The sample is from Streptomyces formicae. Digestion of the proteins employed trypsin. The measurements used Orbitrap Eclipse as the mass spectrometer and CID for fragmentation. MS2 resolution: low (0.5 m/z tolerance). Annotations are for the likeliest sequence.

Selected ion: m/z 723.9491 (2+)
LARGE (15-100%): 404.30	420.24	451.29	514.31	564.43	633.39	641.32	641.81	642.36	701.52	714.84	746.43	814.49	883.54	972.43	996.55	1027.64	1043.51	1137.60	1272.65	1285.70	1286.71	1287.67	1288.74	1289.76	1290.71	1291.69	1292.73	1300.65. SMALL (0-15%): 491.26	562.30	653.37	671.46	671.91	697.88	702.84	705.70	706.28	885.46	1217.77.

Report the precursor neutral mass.
The value is 1445.884 Da, the product of (m/z − 1.00728) and 2.

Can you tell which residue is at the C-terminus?
Lysine (K)

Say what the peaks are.
y1 +K(+304.21) at 451.29 | y2 +I at 564.43 | y3 +H at 701.52 | y4 +L at 814.49 | y5 +A at 885.46 | y7 +AA at 1027.64 | y7++ at 514.31 | b1 +(+304.21)-D at 420.24 | b2 +A at 491.26 | b3 +A at 562.30 | b4 +A at 633.39 | b5 +L at 746.43 | b6 +H at 883.54 | b7 +I at 996.55 | prec-H2O++ at 714.84

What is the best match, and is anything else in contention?
(+304.21)-DAAALHIK(+304.21) (prob. 99%)

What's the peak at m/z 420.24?
m/z 420.24 is identified as b1, representing the first residue (D), charge 1+.

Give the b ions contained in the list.
b1, b2, b3, b4, b5, b6 and b7.

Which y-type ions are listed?
y1, y2, y3, y4, y5 and y7.

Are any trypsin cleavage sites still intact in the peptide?
No site was missed.